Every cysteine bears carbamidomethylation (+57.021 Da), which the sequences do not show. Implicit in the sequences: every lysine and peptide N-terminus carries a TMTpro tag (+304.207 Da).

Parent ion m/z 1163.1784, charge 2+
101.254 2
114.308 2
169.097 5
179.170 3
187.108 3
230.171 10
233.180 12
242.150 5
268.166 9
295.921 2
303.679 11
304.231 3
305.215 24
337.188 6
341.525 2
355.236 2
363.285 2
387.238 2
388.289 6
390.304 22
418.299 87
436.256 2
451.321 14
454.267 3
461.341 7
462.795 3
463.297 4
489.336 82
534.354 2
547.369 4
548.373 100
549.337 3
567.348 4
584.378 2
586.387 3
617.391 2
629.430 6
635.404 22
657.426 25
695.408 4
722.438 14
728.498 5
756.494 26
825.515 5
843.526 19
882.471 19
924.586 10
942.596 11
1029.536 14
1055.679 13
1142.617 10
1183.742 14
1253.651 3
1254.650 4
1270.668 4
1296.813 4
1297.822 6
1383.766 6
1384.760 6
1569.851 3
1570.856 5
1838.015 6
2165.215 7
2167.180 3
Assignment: LAPAVSVLQLFCSSPK [0.99]
PTMs: only the fixed ones | Formula: C94[13C]14H179N21[15N]4O28S | Monoisotopic mass: 2324.3423 Da | Mass error: -0.0 ppm | Bonds covered: 15 of 15 | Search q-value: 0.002 | Neutral mass: 2324.342 Da | Termini: one end was not made by the enzyme | Order not fixed by the main ion series: none
Identified fragments: int AP = 169.097, int VS = 187.108, int LQ = 242.150, int PAV = 268.166, tag ion = 305.215, int LQL = 355.236, a1 = 390.304, b1 = 418.299, y1 = 451.321, int PAVSV = 454.267, a2 = 461.341, b2 = 489.336, y2 = 548.373, int PAVSVL = 567.348, b3 = 586.387, y3-18 = 617.391, a4 = 629.430, y3 = 635.404, b4 = 657.426, y4 = 722.438, a5 = 728.498, b5 = 756.494, b6-18 = 825.515, b6 = 843.526, y5 = 882.471, b7-18 = 924.586, b7 = 942.596, y6 = 1029.536, b8 = 1055.679, y7 = 1142.617, b9 = 1183.742, y8-17 = 1253.651, y8-17 iso1 = 1254.650, y8 = 1270.668, b10 = 1296.813, b10 iso1 = 1297.822, y9 = 1383.766, y9 iso1 = 1384.760, y11 = 1569.851, y11 iso1 = 1570.856

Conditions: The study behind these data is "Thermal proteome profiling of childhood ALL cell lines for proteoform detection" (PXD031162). The sample was prepared from Homo sapiens. Conditions of this sample: material: cells; health: childhood B cell precursor acute lymphoblastic leukemia; extract: soluble protein after heat treatment; fraction: 56. Digestion was done with trypsin. Fragmentation: HCD; instrument: Q Exactive HF.